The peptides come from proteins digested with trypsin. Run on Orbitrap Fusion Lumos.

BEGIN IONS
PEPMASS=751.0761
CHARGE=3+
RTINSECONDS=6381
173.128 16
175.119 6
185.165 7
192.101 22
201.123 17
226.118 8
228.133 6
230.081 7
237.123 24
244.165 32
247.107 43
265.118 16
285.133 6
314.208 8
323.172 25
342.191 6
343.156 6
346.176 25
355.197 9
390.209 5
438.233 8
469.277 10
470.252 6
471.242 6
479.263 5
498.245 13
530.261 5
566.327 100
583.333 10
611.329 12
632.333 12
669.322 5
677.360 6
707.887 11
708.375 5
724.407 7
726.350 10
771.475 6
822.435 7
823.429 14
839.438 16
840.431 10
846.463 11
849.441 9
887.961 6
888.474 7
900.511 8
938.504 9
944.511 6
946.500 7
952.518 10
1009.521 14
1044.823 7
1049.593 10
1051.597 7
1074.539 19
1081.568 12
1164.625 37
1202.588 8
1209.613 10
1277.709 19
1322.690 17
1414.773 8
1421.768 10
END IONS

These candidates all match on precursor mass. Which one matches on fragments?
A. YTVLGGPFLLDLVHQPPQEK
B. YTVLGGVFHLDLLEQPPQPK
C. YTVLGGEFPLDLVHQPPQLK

The answer is B.

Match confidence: firm
Peak annotations:
173.128 → int TV-CO
201.123 → int TV
226.118 → int QP
228.133 → int LGG
237.123 → a2
244.165 → y2
247.107 → b2-H2O
265.118 → b2
285.133 → int FH
314.208 → int TVL
323.172 → int QPP
346.176 → b3-H2O
355.197 → y3-NH3
469.277 → y4
471.242 → int DLLE
479.263 → int HLDL
566.327 → y5
677.360 → y6-NH3
707.887 → y12^2
822.435 → y14-NH3^2
823.429 → y7
944.511 → y17^2
1049.593 → y9
1164.625 → y10
1277.709 → y11
1414.773 → y12